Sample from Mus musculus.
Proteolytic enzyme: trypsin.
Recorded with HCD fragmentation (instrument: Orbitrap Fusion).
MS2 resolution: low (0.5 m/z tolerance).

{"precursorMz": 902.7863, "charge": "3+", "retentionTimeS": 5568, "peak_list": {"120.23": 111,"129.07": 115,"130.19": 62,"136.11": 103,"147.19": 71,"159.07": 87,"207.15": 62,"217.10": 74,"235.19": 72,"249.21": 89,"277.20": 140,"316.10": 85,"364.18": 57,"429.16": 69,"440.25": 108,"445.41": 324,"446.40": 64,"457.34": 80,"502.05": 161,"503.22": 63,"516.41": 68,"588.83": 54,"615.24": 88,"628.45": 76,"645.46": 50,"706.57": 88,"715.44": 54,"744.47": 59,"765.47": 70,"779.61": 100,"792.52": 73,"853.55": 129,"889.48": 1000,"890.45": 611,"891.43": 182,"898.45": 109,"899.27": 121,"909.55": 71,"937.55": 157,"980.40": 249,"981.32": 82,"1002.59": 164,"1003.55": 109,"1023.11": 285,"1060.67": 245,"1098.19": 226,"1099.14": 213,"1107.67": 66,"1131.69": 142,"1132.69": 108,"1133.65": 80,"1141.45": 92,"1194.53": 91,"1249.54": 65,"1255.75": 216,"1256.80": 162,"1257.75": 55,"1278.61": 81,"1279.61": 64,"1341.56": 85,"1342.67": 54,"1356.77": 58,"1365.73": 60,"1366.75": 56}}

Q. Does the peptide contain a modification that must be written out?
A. No, nothing to report.

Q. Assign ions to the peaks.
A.
y1 147.19
y4 516.41
y5 645.46
y6 792.52
y7 889.48
y7++ 445.41
y8 1002.59
y8++ 502.05
y9 1131.69
y10 1278.61
y11 1365.73
b4 457.34
b9 1107.67
b10 1194.53
b11 1341.56
b15++ 909.55
y1-H2O 129.07
y5-NH3 628.45
b4-NH3 440.25
b13-H2O++ 779.61
F immonium 120.23
Y immonium 136.11
y7 iso1 890.45
y8 iso1 1003.55
y9 iso1 1132.69
y10 iso1 1279.61
b11 iso1 1342.67
y11 iso1 1366.75

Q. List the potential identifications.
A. KTLNPYFNESFSFEIPFEQIQK
Estimated confidence: almost certain, 99%